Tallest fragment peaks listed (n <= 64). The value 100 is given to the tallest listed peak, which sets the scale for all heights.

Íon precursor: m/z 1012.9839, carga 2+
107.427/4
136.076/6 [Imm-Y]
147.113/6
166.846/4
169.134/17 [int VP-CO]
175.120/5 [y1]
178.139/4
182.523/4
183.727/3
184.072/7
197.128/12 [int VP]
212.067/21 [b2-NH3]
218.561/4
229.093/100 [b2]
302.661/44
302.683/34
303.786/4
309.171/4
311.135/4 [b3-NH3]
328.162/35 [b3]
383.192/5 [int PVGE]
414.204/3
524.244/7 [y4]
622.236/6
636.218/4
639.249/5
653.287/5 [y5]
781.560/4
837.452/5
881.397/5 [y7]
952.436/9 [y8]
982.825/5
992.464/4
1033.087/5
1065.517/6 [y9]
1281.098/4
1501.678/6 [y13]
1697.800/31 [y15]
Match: NNVPVGESYIAEVEGYER (99%)
PTMs: none | Calculated mass: 2023.9487 Da | Observed mass: 2023.953 Da | Residues the ladder does not order: P4-V5, G6-Y9, E12-V13, G15-E17

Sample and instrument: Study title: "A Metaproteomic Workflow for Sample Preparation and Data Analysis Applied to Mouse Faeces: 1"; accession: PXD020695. Sample details: organism: mouse gut metagenome; material: faeces. Cleaved with trypsin. Fragmentation was carried out by HCD, with Q Exactive HF as the instrument.